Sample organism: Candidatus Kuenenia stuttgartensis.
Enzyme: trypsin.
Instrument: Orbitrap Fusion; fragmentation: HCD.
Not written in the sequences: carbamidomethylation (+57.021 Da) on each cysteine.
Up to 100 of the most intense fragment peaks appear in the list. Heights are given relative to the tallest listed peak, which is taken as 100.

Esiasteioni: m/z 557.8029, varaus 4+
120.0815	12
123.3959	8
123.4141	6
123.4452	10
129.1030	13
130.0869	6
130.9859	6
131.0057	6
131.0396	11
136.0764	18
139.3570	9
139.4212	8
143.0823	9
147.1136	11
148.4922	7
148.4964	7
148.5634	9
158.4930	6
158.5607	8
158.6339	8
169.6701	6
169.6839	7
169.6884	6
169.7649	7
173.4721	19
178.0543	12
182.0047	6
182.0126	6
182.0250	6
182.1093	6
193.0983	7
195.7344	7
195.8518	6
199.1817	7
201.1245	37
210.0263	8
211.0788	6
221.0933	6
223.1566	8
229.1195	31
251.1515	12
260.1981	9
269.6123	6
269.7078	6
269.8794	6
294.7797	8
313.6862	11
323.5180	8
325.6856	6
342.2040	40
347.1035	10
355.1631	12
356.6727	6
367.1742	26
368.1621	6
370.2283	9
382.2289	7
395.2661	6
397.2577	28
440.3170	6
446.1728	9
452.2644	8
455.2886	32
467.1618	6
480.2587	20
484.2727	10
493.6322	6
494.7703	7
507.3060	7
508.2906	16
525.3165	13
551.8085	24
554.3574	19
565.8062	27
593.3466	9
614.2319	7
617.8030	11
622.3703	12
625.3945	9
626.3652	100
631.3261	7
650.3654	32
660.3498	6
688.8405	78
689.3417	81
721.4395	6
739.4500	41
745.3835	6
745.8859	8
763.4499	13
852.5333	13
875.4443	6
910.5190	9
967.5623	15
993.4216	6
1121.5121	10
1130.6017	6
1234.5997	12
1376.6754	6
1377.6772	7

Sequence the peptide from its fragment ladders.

For precursor m/z 557.8029 and charge 4+: neutral mass 2227.182 Da.

Starting from water plus a proton (19.018), the y series reads from the C-terminus:
y1 147.1136: +128.0958 = K
y2 260.1981: +113.0845 = L/I
y3 397.2577: +137.0596 = H
y4 525.3165: +128.0588 = Q
y5 626.3652: +101.0487 = T
y6 739.4500: +113.0848 = L/I
y7 852.5333: +113.0833 = L/I
y8 967.5623: +115.0290 = D
Spacing between the final y ion and MH+: 1260.63 = residues not identified by this step

b ions, from the N-terminus, starting at a proton (1.007):
b2 143.0823: +142.0750 = a gap consistent with A + A
b(n) 650.3654: +507.2831 = residues not identified by this step
b(n) 763.4499: +113.0845 = L/I
b(n) 910.5190: +147.0691 = F
b(n) 1130.6017: +220.0827 = a gap (could be G + Y, in either order)
b(n) 1376.6754: +246.0737 = a gap (could be D + M, in either order)

Joining the ladders at b 1130.6017 and y 967.5623: 131.03 = M

So far the sequence reads [142.0750][507.2831]LF[220.0827]MDLLTQHLK, with masses in place of the unread parts. I and L are not distinguished.

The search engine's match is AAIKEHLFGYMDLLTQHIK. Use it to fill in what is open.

Gap 142.0750 -> AA (142.074)
Gap 507.2831 -> IKEH (507.281)
Gap 220.0827 -> GY (220.085)
Peptide mass: 2227.182 Da (calculated).

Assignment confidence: 99%
Labelled peaks: 626.37 = y5, 689.34 = b12++ M+1, 688.84 = b12++, 739.45 = y6, 342.20 = int DLL, 650.37 = b6, 397.26 = y3, 565.81 = b10++, 367.17 = int TQH, 480.26 = int LTQH, 136.08 = Y immonium, 508.29 = y4-NH3, 967.56 = y8, 763.45 = b7, 525.32 = y4, 129.10 = y1-H2O, 852.53 = y7, 120.08 = F immonium, 622.37 = a6, 147.11 = y1, 313.69 = y5++, 484.27 = b9++, 143.08 = b2, 260.20 = y2, 910.52 = b8, 370.23 = y6++, 745.89 = b13++ M+1, 631.33 = b11++, 1377.68 = b12 M+1, 507.31 = y4-H2O, 382.23 = b7++, 130.09 = y1-NH3, 467.16 = int GYMD, 368.16 = int FGY, 1376.68 = b12, 721.44 = y6-H2O, 325.69 = b6++, 1130.60 = b10, 745.38 = b13++